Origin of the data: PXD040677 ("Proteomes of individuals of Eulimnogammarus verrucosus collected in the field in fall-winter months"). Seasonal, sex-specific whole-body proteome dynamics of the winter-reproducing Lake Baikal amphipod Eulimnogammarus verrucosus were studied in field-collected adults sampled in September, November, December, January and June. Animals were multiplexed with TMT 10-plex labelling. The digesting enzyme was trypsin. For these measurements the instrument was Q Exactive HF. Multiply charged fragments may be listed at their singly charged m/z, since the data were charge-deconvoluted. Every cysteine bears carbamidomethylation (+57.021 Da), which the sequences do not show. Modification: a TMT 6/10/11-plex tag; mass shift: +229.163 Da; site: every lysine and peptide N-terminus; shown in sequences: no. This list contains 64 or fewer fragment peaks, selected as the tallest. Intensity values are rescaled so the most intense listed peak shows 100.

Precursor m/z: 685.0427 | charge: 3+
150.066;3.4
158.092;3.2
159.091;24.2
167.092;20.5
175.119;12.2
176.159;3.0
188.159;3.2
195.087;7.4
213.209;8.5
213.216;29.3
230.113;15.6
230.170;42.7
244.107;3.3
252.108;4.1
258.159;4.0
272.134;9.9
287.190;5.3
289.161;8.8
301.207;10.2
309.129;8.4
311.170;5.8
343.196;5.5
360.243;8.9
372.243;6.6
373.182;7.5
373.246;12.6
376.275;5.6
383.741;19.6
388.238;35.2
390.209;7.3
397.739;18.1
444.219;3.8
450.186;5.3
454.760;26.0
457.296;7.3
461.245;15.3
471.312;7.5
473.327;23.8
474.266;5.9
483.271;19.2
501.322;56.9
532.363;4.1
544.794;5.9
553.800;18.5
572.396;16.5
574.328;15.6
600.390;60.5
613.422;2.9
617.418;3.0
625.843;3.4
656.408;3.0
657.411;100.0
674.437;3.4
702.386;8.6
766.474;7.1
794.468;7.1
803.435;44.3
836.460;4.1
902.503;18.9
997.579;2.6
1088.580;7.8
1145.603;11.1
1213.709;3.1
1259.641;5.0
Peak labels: 175.119 = y1 +R; 289.161 = y2 +N; 390.209 = y3 +T; 461.245 = y4 +A; 574.328 = y5 +I; 702.386 = y6 +Q; 803.435 = y7 +T; 902.503 = y8 +V; 1088.580 = y9 +W; 544.794 = y9^2; 1145.603 = y10 +G; 1259.641 = y11 +N; 287.190 = b1 +G; 388.238 = b2 +T; 501.322 = b3 +L; 600.390 = b4 +V; 657.411 = b5 +G; 794.468 = b6 +H; 397.739 = b6^2; 454.760 = b7^2 +N; 483.271 = b8^2 +G; 625.843 = b10^2 +WV; 158.092 = y1-17; 272.134 = y2-17; 373.182 = y3-17; 444.219 = y4-17; 474.266 = b8-18^2; 360.243 = a2; 473.327 = a3; 572.396 = a4; 766.474 = a6; 167.092 = GH-28 internal; 195.087 = GH internal; 230.113 = TQ internal; 244.107 = GW internal; 252.108 = HN internal; 309.129 = GHN internal; 343.196 = TQI internal; 159.091 = imm(W); 230.170 = whole tag
Sequence: GTLVGHNGWVTQIATNR
Estimated confidence: 99%
PTMs: only the fixed ones
Chemical formula: C87[13C]4H146N27[15N]O26
Observed mass: 2052.106 Da
Stretches of unproven order: none